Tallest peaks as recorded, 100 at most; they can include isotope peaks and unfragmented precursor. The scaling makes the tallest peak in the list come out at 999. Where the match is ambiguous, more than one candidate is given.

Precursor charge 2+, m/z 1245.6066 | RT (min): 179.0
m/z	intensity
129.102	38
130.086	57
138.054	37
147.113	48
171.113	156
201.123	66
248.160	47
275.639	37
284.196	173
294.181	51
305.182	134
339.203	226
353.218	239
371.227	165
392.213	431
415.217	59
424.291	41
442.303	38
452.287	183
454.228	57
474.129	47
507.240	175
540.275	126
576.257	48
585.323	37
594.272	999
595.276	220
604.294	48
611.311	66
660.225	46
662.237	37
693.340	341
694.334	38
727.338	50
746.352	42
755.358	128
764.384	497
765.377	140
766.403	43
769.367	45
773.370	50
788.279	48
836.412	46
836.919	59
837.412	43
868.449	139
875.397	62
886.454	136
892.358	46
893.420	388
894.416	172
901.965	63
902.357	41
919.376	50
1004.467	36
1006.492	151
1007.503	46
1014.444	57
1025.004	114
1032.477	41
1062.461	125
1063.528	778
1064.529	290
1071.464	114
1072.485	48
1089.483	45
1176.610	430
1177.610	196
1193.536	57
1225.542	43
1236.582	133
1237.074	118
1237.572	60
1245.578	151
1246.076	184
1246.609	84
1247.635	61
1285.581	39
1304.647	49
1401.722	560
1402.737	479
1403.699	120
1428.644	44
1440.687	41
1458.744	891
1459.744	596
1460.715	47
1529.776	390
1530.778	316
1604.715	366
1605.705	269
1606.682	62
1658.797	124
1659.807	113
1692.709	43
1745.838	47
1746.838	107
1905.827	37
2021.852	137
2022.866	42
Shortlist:
1. GLLSVDC(cam)SEAGPGALGLEAVSDSGTK - 99%
Theoretical neutral mass: 2489.1955 Da; Precursor error: +1.2 ppm; Explained intensity: 67%; Cleavages seen: 20 of 25; Protein: Filamin-B (FLNB, O75369); Position in protein: 1152-1177; Taxon: Homo sapiens; Precursor neutral mass: 2489.199 Da
Labelled peaks: 594.272 = y6, 1458.744 = y16, 1063.528 = y11, 1459.744 = y16 13C, 1401.722 = y15, 764.384 = y8, 1402.737 = y15 13C, 392.213 = y4, 1176.610 = y12, 1529.776 = y17, 893.420 = y9, 693.340 = y7, 1530.778 = y17 13C, 1064.529 = y11 13C, 353.218 = b4-H2O, 339.203 = internal PGAL, 595.276 = y6 13C, 1177.610 = y12 13C, 452.287 = b5-H2O, 507.240 = y5, 284.196 = b3, 894.416 = y9 13C, 371.227 = b4, 171.113 = b2, 305.182 = y3, 201.123 = internal LS, 1247.635 = y13, 415.217 = internal LSVD, 1014.444 = b10-H2O, 130.086 = y1-NH3, 727.338 = b7-H2O, 576.257 = y6-H2O, 147.113 = y1, 1745.838 = y19, 248.160 = y2, 1089.483 = b11, 1225.542 = b13-H2O, 129.102 = y1-H2O, 585.323 = b6

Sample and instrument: The sample is from Homo sapiens. Sample details: material: colorectal tissue, microdissected cells (FFPE); clinical group: adenoma. Fragmentation mode: HCD.